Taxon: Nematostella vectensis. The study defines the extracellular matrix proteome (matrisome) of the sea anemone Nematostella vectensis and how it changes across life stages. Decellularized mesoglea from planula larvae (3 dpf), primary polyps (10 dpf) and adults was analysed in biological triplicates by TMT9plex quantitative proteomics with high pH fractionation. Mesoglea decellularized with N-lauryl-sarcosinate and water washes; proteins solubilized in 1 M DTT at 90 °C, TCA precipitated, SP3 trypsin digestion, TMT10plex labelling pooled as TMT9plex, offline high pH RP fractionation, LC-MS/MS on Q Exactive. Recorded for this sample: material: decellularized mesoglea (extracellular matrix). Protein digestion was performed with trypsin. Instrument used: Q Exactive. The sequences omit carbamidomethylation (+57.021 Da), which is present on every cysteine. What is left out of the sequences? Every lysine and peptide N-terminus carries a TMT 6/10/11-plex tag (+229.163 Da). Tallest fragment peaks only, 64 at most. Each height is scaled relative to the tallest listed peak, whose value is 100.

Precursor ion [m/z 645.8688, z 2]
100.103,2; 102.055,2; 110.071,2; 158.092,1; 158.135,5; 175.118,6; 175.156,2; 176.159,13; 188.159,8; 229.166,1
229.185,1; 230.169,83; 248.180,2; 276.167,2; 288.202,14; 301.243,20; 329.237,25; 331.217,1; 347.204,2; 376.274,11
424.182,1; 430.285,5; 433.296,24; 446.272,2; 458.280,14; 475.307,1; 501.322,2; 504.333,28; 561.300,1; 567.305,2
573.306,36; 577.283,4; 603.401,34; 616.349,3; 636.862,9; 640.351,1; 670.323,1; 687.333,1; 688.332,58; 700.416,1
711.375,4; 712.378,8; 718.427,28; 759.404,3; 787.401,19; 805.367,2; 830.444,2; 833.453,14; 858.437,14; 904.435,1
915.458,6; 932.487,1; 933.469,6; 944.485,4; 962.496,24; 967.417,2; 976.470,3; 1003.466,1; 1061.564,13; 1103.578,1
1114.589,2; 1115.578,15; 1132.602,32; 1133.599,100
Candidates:
1) VEDDVAGK (confidence 99%)
PTMs: only the fixed ones; Calculated mass: 1289.7233 Da; Mass error: -0.2 ppm; Intensity explained: 63%; Backbone bonds with an ion: 7 of 7; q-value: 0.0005; Order not shown by the fragments: none
Fragment assignments: 102.055: E immonium, 230.169: whole tag, 301.243: a(1), 329.237: b(1), 376.274: y(1), 430.285: a(2), 433.296: y(2), 458.280: b(2), 504.333: y(3), 573.306: b(3), 603.401: y(4), 636.862: prec-18^2, 670.323: b(4)-18, 688.332: b(4), 700.416: y(5)-18, 718.427: y(5), 759.404: a(5), 787.401: b(5), 830.444: a(6), 833.453: y(6), 858.437: b(6), 915.458: b(7), 944.485: y(7)-18, 962.496: y(7)